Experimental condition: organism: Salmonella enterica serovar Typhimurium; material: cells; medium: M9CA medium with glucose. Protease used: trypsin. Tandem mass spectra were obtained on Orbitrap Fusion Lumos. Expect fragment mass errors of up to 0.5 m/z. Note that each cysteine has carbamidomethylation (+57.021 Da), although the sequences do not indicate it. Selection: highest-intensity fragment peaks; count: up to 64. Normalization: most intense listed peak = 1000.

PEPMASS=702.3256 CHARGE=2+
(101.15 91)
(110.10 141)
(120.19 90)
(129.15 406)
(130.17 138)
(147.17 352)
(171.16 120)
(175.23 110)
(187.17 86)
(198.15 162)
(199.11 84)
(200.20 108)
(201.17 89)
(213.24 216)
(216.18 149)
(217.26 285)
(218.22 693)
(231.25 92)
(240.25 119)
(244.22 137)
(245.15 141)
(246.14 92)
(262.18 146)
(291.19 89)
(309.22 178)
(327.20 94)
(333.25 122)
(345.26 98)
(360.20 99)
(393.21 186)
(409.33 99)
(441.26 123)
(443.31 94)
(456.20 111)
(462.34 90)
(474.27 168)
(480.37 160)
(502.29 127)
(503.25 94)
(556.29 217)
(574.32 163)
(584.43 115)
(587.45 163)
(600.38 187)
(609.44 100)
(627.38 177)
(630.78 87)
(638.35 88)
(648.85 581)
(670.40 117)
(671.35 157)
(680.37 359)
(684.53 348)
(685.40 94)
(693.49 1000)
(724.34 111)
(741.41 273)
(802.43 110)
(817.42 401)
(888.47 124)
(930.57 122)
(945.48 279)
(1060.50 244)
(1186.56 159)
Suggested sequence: (+42.01)-TSDQLHAEFDAK - 0.85; something unlisted - 0.15
Calculated monoisotopic mass: 1402.6365 Da
Mass error: +0.1 ppm
Cleavages seen: 9 of 11
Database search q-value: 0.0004
Measured neutral mass: 1402.637 Da
Order not shown by the fragments: T1-S2, D3-Q4
Interpreted peaks: [(110.10, "imm(H)"), (120.19, "imm(F)"), (129.15, "y1-H2O"), (147.17, "y1"), (200.20, "y2-H2O"), (213.24, "b2-H2O"), (218.22, "y2"), (231.25, "b2"), (333.25, "y3"), (409.33, "y7^2+"), (456.20, "b4-H2O"), (462.34, "y4-H2O"), (474.27, "b4"), (480.37, "y4"), (587.45, "b5 or y10^2+"), (609.44, "y5"), (680.37, "y6"), (693.49, "prec-H2O^2+"), (724.34, "b6"), (817.42, "y7"), (930.57, "y8"), (1186.56, "b10")]